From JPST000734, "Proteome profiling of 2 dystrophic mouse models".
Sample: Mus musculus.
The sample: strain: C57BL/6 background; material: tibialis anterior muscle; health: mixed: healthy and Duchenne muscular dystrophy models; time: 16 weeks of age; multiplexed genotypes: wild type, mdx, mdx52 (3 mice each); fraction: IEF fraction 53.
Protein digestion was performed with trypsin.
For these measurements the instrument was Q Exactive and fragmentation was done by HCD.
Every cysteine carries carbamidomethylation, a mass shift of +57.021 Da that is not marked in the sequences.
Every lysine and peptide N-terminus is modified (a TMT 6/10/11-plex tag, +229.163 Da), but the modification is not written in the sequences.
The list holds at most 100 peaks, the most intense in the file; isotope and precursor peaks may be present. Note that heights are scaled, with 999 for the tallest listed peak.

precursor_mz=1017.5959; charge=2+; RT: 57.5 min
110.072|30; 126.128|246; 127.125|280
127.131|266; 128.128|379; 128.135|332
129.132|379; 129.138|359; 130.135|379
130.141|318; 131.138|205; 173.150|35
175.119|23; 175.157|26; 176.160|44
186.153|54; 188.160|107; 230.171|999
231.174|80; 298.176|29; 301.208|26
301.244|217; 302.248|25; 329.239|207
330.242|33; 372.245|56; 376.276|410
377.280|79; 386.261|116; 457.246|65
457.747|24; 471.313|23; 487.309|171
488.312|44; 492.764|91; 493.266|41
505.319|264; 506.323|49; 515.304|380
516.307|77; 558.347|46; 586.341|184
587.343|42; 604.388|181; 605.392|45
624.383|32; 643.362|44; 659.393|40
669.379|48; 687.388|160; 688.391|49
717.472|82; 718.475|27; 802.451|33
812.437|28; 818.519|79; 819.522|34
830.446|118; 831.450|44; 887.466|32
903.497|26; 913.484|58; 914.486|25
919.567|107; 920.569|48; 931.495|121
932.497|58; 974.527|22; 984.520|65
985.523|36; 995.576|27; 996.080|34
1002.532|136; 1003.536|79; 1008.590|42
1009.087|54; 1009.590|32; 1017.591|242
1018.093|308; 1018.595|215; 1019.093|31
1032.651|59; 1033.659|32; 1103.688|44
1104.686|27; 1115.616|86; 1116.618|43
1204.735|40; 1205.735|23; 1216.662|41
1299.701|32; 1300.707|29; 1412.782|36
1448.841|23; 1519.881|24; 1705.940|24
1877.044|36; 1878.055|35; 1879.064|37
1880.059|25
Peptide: VGEATE(+14.02)TALTTLVEK
Assignment confidence: 90%
Runners-up: none in contention
Elemental formula: C84[13C]8H158N18[15N]2O30; Precursor mass error: +5.4 ppm; Protein: Sarcoplasmic/endoplasmic reticulum calcium ATPase 1 (Atp2a1, Q8R429); Protein positions: 437-451; Species: Mus musculus
Fragment annotation: 230.171 tag ion, 376.276 y1+, 515.304 b3+, 130.135 tag reporter, 128.128 tag reporter, 129.132 tag reporter, 129.138 tag reporter, 128.135 tag reporter, 130.141 tag reporter, 1018.093 precursor++ isotope, 127.125 tag reporter, 127.131 tag reporter, 505.319 y2+, 126.128 tag reporter, 1017.591 precursor++, 301.244 a1+, 1018.595 precursor++ 2nd isotope, 329.239 b1+, 131.138 tag reporter, 586.341 b4+, 604.388 y3+, 487.309 a3+, 687.388 b5+, 1002.532 b8+, 931.495 b7+, 830.446 b6+, 386.261 b2+, 919.567 y6+, 1115.616 b9+, 717.472 y4+, 231.174 tag ion isotope, 818.519 y5+, 1003.536 b8+ isotope, 377.280 y1+ isotope, 516.307 b3+ isotope, 984.520 b8-H2O+, 1032.651 y7+, 913.484 b7-H2O+, 932.497 b7+ isotope, 1009.087 precursor-H2O++ isotope, 688.391 b5+ isotope, 506.323 y2+ isotope, 669.379 b5-H2O+, 920.569 y6+ isotope, 558.347 a4+, 605.392 y3+ isotope, 488.312 a3+ isotope, 831.450 b6+ isotope, 1103.688 y8+, 1116.618 b9+ isotope, 587.343 b4+ isotope, 1008.590 precursor-H2O++, 1216.662 b10+, 659.393 a5+, 1204.735 y9+, 985.523 b8-H2O+ isotope, 1412.782 b12-H2O+, 819.522 y5+ isotope, 802.451 a6+, 330.242 b1+ isotope, 1009.590 precursor-H2O++ 2nd isotope, 1033.659 y7+ isotope, 1299.701 b11-H2O+, 1019.093 precursor++ 3rd isotope, 1300.707 b11-H2O+ isotope, 812.437 b6-H2O+, 718.475 y4+ isotope, 1104.686 y8+ isotope, 903.497 a7+, 302.248 a1+ isotope, 914.486 b7-H2O+ isotope, 1705.940 y14+, 1519.881 y12+, 1448.841 y11+, 1205.735 y9+ isotope